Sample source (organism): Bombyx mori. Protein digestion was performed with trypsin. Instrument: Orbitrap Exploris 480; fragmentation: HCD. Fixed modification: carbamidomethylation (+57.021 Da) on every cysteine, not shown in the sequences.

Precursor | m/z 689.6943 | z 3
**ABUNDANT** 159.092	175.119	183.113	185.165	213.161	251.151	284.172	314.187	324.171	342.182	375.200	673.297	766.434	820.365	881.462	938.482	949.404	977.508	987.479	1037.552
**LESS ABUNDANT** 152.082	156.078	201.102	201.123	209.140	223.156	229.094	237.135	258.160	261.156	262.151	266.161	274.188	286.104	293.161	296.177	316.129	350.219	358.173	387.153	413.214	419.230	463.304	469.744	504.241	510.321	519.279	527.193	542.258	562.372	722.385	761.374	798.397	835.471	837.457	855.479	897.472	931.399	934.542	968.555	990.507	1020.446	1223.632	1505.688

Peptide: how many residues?
Residues: 17.

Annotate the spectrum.
y2 +HK (284.172); y3 +E (413.214); y4 +E (542.258); y5 +M (673.297); y6 +F (820.365); y7 +E (949.404); y8 +A (1020.446); y12 (1505.688); b2 +IV (213.161); b4 +LH (463.304); b5 +V (562.372); b8 +KED (934.542); y2-H2O (266.161); y7-H2O (931.399); a2 (185.165); int(VLH) (350.219); int(MEEH) (527.193)

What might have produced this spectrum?
IVLHVKEDLAEFMEEHK - confident